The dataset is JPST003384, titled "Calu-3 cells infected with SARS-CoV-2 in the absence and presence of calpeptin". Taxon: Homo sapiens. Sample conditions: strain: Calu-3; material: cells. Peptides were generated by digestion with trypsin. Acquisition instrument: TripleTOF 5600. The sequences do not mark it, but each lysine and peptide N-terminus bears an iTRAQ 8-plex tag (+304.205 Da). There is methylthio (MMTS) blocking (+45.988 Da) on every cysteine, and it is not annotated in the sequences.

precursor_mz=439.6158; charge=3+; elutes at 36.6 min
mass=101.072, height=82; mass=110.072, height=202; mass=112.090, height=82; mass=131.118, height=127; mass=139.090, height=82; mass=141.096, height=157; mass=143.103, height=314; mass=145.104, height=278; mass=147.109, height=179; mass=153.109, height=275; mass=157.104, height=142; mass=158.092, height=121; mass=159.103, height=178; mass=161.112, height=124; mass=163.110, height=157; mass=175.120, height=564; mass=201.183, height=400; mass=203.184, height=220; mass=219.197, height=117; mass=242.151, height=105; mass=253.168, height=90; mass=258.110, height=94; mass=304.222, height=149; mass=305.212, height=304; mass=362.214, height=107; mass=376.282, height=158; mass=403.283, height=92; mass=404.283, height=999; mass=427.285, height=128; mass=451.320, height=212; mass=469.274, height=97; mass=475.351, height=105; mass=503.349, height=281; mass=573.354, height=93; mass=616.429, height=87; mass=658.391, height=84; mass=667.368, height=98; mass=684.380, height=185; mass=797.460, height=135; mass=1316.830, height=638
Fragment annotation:
| m/z | ion |
|---|---|
| 175.120 | y1 |
| 573.354 | y4 |
| 404.283 | b1 |
| 503.349 | b2 |
| 616.429 | b3 |
| 158.092 | y1-NH3 |
| 427.285 | y3-NH3 |
| 684.380 | y5-NH3 |
| 797.460 | y6-NH3 |
| 376.282 | a1 |
| 475.351 | a2 |
| 101.072 | immonium Q |
| 305.212 | tag ion |
First choice: VVLQELRR, probability 98%
Monoisotopic mass: 1315.8243 Da; Matched intensity: 40%; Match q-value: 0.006